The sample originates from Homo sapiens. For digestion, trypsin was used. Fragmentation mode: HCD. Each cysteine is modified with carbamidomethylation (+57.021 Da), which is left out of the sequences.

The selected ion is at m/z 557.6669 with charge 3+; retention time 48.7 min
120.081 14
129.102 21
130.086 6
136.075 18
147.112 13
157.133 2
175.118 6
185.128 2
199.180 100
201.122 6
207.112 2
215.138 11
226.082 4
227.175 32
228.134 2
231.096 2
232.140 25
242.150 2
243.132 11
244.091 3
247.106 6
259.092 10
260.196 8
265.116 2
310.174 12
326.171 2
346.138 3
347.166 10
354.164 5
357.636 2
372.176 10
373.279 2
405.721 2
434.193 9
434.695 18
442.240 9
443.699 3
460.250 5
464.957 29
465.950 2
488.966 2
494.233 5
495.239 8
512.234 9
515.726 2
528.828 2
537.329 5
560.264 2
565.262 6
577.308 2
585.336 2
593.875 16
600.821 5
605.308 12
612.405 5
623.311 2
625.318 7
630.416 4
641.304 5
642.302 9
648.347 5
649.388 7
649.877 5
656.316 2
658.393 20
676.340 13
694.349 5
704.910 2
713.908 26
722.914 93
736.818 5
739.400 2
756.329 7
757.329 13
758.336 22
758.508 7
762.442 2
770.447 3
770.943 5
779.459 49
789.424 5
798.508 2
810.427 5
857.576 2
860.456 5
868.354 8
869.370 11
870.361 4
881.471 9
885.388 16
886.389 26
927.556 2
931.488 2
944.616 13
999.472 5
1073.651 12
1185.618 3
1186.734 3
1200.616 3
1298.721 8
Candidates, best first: {"ILEEIESVKEKLLK": 0.99}
Chemical formula: C76H135N17O24
Mass error: -4.6 ppm
Order not fixed by the main ion series: E10-K11
Interpreted peaks:
129.102 y1-H2O
130.086 y1-NH3
147.112 y1
199.180 a2
215.138 internal-LE-CO
227.175 b2
231.096 internal-EE-CO
243.132 internal-LE
259.092 internal-EE
260.196 y2
354.164 internal-LEE-H2O
372.176 internal-LEE
373.279 y3
537.329 y9 2+
577.308 b10-NH3 2+
593.875 y10 2+
612.405 y5-H2O
630.416 y5
649.388 y11-H2O 2+
658.393 y11 2+
713.908 y12-H2O 2+
722.914 y12 2+
758.508 y6
770.447 y13-H2O 2+
770.943 y13-NH3 2+
779.459 y13 2+
857.576 y7
944.616 y8
1073.651 y9
1186.734 y10
1298.721 b11